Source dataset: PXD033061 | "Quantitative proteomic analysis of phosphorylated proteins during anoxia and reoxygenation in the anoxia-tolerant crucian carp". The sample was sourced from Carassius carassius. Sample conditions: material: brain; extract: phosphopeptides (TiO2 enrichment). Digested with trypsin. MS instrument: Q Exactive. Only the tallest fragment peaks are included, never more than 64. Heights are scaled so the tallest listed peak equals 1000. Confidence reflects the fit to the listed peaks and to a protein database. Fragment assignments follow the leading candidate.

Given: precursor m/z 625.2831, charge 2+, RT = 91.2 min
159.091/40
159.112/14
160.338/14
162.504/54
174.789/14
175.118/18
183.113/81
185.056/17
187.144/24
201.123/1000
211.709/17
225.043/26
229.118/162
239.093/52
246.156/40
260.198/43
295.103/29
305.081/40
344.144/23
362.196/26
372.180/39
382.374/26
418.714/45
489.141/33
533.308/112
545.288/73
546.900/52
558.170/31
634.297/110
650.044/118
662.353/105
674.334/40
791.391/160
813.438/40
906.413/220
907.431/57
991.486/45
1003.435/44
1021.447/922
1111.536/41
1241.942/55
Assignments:
260.198  y2+ +IK
533.308  y4+ +SW
662.353  y5+ +E
791.391  y6+ +E
906.413  y7+ +D
1021.447  y8+ +D
229.118  b2+ +DL
344.144  b3+ +D
1003.435  y8-H2O+
201.123  a2+
159.091  immonium W
Likeliest peptide: DLDDEESWIK (confidence 0.99)
Formula: C54H80N12O22; Monoisotopic mass: 1248.5510 Da; Intensity explained: 69%; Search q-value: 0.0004; Stretches of unproven order: D1-L2, S7-W8, I9-K10